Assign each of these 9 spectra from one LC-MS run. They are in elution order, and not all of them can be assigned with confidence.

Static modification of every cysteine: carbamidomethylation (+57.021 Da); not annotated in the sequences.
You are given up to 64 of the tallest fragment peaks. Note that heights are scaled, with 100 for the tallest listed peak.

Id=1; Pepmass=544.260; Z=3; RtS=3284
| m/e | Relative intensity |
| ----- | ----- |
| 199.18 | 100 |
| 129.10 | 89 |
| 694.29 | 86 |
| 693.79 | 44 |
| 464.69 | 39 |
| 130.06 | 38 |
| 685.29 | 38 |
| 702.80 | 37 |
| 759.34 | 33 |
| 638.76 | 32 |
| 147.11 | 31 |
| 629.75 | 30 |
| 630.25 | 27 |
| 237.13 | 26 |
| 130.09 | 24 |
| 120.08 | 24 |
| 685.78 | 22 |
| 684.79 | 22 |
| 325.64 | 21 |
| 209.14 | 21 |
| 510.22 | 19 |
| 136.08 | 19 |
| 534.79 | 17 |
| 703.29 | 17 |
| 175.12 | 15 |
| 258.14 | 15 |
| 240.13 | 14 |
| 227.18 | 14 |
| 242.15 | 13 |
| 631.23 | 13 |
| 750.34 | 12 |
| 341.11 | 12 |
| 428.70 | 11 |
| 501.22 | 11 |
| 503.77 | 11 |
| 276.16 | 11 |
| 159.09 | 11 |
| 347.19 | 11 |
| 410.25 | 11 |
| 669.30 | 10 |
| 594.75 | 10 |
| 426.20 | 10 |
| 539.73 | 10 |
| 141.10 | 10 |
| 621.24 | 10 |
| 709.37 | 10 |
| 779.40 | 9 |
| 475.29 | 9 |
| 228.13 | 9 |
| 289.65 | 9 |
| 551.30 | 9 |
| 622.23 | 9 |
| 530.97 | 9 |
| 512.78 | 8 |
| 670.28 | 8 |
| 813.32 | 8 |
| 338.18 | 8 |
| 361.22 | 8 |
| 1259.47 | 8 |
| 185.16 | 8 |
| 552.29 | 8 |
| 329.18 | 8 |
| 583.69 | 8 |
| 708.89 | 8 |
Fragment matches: 147.11 y1, 347.19 y3, 475.29 y4, 428.70 y7 2+, 510.22 y8 2+, 638.76 y11 2+, 702.80 y12 2+, 759.34 y13 2+, 227.18 b2, 129.10 y1-H2O, 130.09 y1-NH3, 258.14 y2-H2O, 329.18 y3-H2O, 501.22 y8-H2O 2+, 594.75 y10-NH3 2+, 629.75 y11-H2O 2+, 630.25 y11-NH3 2+, 693.79 y12-H2O 2+, 694.29 y12-NH3 2+, 750.34 y13-H2O 2+, 669.30 b12-H2O 2+, 199.18 a2, 242.15 internal IQ, 136.08 immonium Y
Best match: LIQAADYDVEKAEK with a calcium ion in place of two protons (+37.947 Da) (unlocalised) [0.90]

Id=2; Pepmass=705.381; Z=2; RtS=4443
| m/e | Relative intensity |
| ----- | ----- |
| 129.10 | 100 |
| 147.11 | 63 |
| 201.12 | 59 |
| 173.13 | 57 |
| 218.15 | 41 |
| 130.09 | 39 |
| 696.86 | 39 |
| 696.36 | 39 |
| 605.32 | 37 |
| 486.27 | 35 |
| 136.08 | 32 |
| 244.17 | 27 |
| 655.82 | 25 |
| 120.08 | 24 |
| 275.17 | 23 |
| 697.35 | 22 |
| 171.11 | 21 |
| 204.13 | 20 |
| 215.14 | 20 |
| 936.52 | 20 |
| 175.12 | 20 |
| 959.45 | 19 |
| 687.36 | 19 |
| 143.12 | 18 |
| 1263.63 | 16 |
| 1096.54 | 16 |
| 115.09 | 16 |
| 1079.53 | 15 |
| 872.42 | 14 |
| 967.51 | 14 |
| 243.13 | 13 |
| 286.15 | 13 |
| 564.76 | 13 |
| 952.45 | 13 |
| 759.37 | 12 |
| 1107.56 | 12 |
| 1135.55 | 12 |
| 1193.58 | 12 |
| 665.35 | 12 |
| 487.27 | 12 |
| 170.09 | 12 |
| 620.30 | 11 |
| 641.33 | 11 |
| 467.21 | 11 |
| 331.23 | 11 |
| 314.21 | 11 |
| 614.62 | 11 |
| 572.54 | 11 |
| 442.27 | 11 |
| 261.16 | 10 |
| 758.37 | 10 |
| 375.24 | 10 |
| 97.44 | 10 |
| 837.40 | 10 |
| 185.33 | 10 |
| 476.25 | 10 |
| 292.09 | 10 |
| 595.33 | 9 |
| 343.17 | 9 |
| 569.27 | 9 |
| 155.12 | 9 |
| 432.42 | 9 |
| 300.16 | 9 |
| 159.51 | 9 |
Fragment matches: 147.11 y1, 218.15 y2, 331.23 y3, 595.33 y5, 967.51 y8, 1096.54 y9, 605.32 y10 2+, 201.12 b2, 314.21 b3, 1079.53 b9, 1263.63 b11, 129.10 y1-H2O, 130.09 y1-NH3, 173.13 a2, 696.36 parent-H2O 2+, 696.86 parent-NH3 2+
Best match: SLLEEDKIELAK with a sodium ion in place of a proton (+21.982 Da) (unlocalised) [0.90]

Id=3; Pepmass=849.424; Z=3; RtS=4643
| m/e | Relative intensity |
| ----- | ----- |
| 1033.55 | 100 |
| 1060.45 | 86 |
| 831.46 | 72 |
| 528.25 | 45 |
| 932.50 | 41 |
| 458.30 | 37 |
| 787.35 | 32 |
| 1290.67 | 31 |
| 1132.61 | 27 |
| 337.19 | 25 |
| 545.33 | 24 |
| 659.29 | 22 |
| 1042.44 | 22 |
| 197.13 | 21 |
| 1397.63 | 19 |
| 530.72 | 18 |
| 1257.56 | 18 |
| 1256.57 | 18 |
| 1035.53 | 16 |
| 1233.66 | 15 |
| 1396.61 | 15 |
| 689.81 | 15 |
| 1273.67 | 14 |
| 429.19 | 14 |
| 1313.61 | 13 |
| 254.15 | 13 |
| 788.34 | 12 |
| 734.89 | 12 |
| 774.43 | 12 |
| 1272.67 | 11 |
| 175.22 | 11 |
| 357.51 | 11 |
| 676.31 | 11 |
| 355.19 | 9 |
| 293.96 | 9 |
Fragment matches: 458.30 y4, 545.33 y5, 774.43 y7, 831.46 y8, 932.50 y9, 1033.55 y10, 1132.61 y11, 1233.66 y12, 1290.67 y13, 429.19 b4, 528.25 b5, 659.29 b6, 787.35 b7, 1060.45 b10, 530.72 b10 2+, 1256.57 b12, 1313.61 b13, 1272.67 y13-H2O, 1273.67 y13-NH3, 734.89 y15-H2O 2+, 1042.44 b10-H2O, 1396.61 b14-H2O, 1397.63 b14-NH3, 197.13 internal PV, 254.15 internal PVG, 355.19 internal GTPV
Best match: HGYAVMQN(deam)GTPVGTVTTGTQSPTLK [0.90]

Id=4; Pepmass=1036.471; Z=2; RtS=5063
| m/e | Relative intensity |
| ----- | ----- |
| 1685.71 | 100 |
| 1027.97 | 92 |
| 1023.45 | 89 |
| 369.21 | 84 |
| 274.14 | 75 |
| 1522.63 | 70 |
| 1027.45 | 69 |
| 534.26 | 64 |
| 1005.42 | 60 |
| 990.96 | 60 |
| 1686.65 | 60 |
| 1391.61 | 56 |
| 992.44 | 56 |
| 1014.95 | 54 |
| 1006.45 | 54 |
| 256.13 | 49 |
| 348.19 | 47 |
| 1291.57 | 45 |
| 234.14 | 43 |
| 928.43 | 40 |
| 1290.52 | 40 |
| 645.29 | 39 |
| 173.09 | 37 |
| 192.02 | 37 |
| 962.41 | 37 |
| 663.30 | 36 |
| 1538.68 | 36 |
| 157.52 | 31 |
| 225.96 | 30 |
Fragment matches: 234.14 y2, 348.19 y3, 534.26 y4, 663.30 y5, 1391.61 y11, 1522.63 y12, 1685.71 y13, 173.09 b2, 274.14 b3, 1538.68 b13, 645.29 y5-H2O, 256.13 b3-H2O, 369.21 b4-H2O, 1027.45 parent-H2O 2+, 1027.97 parent-NH3 2+
Best match: TATIYMTFENSKEWNSK and a sodium ion in place of a proton (+21.982 Da), position not fixed by the fragments [0.90]

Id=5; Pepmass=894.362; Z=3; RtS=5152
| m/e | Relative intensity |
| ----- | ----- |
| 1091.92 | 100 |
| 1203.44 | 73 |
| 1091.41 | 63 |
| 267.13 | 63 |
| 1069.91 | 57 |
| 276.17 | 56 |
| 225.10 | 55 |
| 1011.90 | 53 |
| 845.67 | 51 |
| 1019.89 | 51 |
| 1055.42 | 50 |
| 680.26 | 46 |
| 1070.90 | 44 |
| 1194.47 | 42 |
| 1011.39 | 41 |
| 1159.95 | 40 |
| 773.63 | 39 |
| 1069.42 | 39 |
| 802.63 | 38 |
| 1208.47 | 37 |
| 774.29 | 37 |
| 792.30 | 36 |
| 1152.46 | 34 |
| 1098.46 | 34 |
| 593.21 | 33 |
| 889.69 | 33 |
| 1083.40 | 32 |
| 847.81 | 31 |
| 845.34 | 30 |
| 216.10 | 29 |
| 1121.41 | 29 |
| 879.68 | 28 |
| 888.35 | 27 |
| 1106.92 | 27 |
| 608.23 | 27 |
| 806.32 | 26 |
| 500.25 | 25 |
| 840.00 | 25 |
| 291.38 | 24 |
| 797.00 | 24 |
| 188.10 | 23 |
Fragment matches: 267.13 y2, 1159.95 y18 2+, 773.63 y18 3+, 1203.44 y19 2+, 845.34 y20 3+, 276.17 b2, 500.25 b4, 1098.46 b8, 1019.89 b16 2+, 1069.42 b17 2+, 1194.47 y19-H2O 2+, 1011.39 b16-NH3 2+, 888.35 parent-H2O 3+, 608.23 internal HCFY, 845.67 y20 3+ isotope
Best match: FKSHCFYQPTAETCENVYNTF, carrying a calcium ion in place of two protons (+37.947 Da) at an undetermined site [0.40]

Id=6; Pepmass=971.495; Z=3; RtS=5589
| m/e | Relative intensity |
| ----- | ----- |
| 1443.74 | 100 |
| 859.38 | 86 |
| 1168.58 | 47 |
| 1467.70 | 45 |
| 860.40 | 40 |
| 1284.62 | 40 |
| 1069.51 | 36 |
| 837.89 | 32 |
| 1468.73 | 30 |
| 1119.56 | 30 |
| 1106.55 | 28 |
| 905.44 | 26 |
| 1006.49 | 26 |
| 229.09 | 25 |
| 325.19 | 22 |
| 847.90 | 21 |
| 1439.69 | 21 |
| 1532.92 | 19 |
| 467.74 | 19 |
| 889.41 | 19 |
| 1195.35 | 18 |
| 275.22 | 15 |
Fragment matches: 905.44 y8, 1006.49 y9, 1119.56 y10, 1443.74 y13, 859.38 b8, 1069.51 b10, 1168.58 b11, 1467.70 b14, 325.19 internal QPV
Best match: TASRNEEAPIVNGQPVQLTDQGIDMVK as its M+2 isotope [0.90]

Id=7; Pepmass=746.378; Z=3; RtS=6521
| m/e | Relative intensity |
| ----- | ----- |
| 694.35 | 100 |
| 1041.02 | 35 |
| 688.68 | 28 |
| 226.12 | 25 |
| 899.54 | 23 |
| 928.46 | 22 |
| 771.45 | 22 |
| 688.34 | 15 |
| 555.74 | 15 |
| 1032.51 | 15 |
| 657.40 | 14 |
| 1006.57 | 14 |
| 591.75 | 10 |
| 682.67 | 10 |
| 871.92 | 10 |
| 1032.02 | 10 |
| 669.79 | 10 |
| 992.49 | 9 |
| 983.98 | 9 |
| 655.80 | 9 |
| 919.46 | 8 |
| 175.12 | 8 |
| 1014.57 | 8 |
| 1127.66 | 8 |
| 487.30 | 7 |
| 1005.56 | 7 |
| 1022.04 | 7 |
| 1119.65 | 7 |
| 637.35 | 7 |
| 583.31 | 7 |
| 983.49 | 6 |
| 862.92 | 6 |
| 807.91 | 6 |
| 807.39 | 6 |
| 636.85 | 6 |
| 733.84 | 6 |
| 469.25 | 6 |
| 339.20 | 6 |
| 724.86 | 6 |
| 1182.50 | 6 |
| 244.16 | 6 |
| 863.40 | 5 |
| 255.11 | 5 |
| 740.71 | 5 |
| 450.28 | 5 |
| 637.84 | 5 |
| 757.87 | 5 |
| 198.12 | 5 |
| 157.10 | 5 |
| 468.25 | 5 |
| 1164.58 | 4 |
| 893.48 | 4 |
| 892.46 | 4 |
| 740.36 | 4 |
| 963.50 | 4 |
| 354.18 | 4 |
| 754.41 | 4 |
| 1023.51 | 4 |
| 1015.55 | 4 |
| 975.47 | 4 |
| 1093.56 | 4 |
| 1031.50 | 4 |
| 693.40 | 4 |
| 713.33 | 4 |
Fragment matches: 175.12 y1, 487.30 y4, 657.40 y6, 771.45 y7, 899.54 y8, 450.28 y8 2+, 1014.57 y9, 1127.66 y10, 757.87 y13 2+, 807.39 y14 2+, 871.92 y15 2+, 928.46 y16 2+, 992.49 y17 2+, 1041.02 y18 2+, 694.35 y18 3+, 157.10 b2, 733.84 b13 2+, 1032.02 b19 2+, 754.41 y7-NH3, 862.92 y15-H2O 2+, 863.40 y15-NH3 2+, 919.46 y16-H2O 2+, 983.49 y17-H2O 2+, 983.98 y17-NH3 2+, 1032.51 y18-NH3 2+, 1023.51 b19-NH3 2+, 740.36 parent-H2O 3+, 740.71 parent-NH3 3+, 198.12 internal PQ-CO, 226.12 internal PQ, 339.20 internal PQI, 468.25 internal PQIE
Best match: GVPQIEVSFDIDKNGIVNVR plus a calcium ion in place of two protons (+37.947 Da), site not determined [0.90]

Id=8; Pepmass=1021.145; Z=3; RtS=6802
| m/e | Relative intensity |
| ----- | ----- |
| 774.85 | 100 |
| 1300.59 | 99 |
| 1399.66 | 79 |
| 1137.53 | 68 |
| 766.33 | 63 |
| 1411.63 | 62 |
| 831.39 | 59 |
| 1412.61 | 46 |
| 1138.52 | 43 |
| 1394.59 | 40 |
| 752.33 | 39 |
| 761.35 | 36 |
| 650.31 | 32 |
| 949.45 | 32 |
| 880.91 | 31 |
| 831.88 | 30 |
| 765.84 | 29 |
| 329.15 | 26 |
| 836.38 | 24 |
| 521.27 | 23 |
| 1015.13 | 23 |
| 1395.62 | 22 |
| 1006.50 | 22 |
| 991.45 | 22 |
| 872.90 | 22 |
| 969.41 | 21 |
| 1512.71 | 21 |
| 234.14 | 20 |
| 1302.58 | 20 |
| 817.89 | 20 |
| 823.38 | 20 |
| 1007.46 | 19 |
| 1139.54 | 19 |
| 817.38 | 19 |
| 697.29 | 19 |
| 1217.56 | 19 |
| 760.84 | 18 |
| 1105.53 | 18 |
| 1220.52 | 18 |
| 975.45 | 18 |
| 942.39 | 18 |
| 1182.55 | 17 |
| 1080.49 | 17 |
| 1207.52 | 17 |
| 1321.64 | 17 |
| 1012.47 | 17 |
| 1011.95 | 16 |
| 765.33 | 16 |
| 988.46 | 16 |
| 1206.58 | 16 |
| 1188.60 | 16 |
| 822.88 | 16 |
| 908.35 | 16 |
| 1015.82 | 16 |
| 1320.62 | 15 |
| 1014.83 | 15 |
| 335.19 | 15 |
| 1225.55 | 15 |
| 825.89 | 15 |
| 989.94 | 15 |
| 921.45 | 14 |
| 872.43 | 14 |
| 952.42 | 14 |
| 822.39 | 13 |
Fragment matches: 234.14 y2, 335.19 y3, 521.27 y4, 650.31 y5, 765.33 y6, 836.38 y7, 949.45 y8, 1080.49 y9, 1137.53 y10, 1300.59 y11, 1399.66 y12, 329.15 b3, 1225.55 b9, 1411.63 b11, 774.85 b12 2+, 831.39 b13 2+, 880.91 b14 2+, 991.45 y17-NH3 2+, 1394.59 b11-NH3, 765.84 b12-H2O 2+, 766.33 b12-NH3 2+, 822.39 b13-H2O 2+, 822.88 b13-NH3 2+, 872.43 b14-NH3 2+, 1139.54 b19-H2O 2+, 1014.83 parent-H2O 3+, 1015.13 parent-NH3 3+, 823.38 b13-NH3 2+ isotope
Best match: QAEWLYDRYADHIVYGMLADEWTSK as its M+1 isotope [0.99]

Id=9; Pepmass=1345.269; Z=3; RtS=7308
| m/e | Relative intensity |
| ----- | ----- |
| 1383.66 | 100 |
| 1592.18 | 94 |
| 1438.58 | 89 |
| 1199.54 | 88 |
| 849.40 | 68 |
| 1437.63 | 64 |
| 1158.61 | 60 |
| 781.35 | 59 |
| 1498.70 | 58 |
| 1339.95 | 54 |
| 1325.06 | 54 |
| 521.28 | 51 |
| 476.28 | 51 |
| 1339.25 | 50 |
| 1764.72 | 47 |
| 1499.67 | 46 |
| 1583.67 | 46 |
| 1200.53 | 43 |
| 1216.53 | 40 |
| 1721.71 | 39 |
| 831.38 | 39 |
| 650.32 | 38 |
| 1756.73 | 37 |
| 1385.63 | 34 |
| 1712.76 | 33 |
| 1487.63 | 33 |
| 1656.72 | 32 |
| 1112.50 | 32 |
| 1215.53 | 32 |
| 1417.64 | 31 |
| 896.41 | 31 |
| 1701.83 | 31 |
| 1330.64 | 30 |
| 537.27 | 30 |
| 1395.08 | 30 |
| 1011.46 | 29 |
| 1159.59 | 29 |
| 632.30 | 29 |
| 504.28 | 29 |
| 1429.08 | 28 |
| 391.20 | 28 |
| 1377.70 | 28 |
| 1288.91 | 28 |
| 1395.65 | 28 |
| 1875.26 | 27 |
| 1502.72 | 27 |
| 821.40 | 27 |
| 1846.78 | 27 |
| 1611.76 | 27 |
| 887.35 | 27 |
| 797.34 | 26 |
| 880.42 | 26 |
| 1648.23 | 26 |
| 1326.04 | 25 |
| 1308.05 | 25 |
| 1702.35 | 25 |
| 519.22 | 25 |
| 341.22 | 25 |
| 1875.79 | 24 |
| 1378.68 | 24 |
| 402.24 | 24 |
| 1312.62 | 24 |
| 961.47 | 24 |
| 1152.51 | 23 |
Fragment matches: 521.28 y5, 650.32 y6, 781.35 y7, 880.42 y8, 1011.46 y9, 1112.50 y10, 1199.54 y11, 1312.62 y12, 1383.66 y13, 1498.70 y14, 1611.76 y15, 1875.79 y35 2+, 341.22 b4, 504.28 b5, 849.40 b8, 632.30 y6-H2O, 1756.73 y33-H2O 2+, 831.38 b8-H2O, 476.28 a5, 821.40 a8, 1339.25 parent-H2O 3+
Best match: GILGYSEEP(ox)LVSGDYNGNQNSSTIDALSTMVMEGSMVK with an aluminium ion in place of three protons (+23.958 Da) (unlocalised) [0.40]

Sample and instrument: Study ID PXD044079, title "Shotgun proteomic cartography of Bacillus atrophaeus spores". The sample was sourced from Bacillus atrophaeus ATCC 9372. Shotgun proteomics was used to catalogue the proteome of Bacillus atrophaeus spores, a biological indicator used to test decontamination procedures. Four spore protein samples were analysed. Sample details: strain: ATCC 9372; material: spores; extract: SDS-PAGE single band, trypsin digest. Peptides were generated by digestion with trypsin. Spectrometer: Q Exactive HF.